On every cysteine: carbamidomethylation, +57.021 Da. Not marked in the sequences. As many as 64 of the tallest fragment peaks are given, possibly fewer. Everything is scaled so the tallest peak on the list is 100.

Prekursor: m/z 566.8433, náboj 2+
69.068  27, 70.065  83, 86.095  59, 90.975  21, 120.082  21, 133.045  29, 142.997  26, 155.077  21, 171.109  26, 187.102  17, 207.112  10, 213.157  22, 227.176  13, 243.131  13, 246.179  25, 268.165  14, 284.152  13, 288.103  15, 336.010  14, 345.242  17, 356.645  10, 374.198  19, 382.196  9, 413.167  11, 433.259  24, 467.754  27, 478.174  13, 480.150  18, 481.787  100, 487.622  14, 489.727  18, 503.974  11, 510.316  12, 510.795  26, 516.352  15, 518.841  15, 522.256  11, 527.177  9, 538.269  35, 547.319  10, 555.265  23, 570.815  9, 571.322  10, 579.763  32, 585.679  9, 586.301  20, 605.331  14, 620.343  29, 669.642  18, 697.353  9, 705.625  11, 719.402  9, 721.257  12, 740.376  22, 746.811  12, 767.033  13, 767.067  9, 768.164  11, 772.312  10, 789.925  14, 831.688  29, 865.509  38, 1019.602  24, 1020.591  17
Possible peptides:
- IGPPLYFVVK (0.90)
Mods: none; Molecular formula: C58H89N11O12; Calculated monoisotopic mass: 1131.6692 Da; Precursor error: +2.5 ppm; Share of listed intensity explained: 36%; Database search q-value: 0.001; Observed mass: 1131.672 Da; Stretches of unproven order: P4-F7, V9-K10
Fragment matches:
m/z 481.787: y8^2
m/z 70.065: immonium P
m/z 86.095: immonium L/I
m/z 865.509: y7
m/z 620.343: internal PLYFV
m/z 171.109: b2
m/z 246.179: y2
m/z 433.259: y7^2
m/z 1019.602: y9
m/z 120.082: immonium F
m/z 345.242: y3
m/z 268.165: b3
m/z 719.402: internal PLYFVV

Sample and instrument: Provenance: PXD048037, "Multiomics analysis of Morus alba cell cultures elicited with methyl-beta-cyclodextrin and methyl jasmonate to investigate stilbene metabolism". The sample was prepared from Morus alba. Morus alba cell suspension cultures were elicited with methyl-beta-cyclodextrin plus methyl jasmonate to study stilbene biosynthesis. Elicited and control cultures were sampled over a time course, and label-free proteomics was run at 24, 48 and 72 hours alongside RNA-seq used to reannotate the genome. Digestion: trypsin. Acquired on 6550 iFunnel Q-TOF LC/MS with CID.